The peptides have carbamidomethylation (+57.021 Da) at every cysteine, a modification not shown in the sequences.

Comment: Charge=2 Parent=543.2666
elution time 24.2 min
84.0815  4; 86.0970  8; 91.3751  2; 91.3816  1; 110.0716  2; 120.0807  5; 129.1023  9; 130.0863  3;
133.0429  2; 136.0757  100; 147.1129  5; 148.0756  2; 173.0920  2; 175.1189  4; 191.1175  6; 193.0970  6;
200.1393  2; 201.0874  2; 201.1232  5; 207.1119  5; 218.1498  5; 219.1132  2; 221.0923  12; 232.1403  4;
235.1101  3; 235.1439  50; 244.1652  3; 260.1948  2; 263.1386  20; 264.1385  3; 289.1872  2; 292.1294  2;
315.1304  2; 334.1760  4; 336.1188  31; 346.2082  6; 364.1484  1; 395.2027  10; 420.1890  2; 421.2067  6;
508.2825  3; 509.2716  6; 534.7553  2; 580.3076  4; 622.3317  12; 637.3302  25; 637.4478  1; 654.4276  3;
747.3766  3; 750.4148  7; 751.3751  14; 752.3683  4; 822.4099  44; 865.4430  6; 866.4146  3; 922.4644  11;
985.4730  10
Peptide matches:
- YGDLGAYGAAK (prob. 0.99)
PTMs: none
Formula: C49H72N12O16
Calculated monoisotopic mass: 1084.5189 Da
Bonds covered: 10 of 10
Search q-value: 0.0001
From protein: NADH dehydrogenase [ubiquinone] 1 beta subcomplex subunit 10 (PSYICH_LOCUS9742, A0A9P0D1Q4)
Position in protein: 123-133
Residues the ladder does not order: none
Explained peaks: 84.0815 (imm. K-NH3); 86.0970 (imm. L/I); 129.1023 (y1-H2O); 130.0863 (y1-NH3); 136.0757 (imm. Y); 147.1129 (y1); 193.0970 (a2); 200.1393 (y2-H2O); 201.1232 (y2-NH3); 207.1119 (internal AY-CO); 218.1498 (y2); 221.0923 (b2); 235.1101 (internal AY); 289.1872 (y3); 292.1294 (internal GAY); 336.1188 (b3); 346.2082 (y4); 509.2716 (y5); 534.7553 (parent-NH3(2+)); 580.3076 (y6); 637.3302 (y7); 750.4148 (y8); 865.4430 (y9); 922.4644 (y10)
Another precursor seems to contribute: VYAENIYGR [z=2] - 175.1189 (y1); 232.1403 (y2); 263.1386 (b2); 334.1760 (b3); 395.2027 (y3); 622.3317 (y5); 751.3751 (y6); 822.4099 (y7); 985.4730 (y8)

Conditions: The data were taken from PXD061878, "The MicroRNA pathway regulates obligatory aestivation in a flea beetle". The sample was prepared from Psylliodes chrysocephalus. Conditions of this sample: material: whole body, adult females (pool of 4). The peptides come from proteins digested with trypsin. Tandem mass spectra were obtained on Q Exactive by means of HCD fragmentation.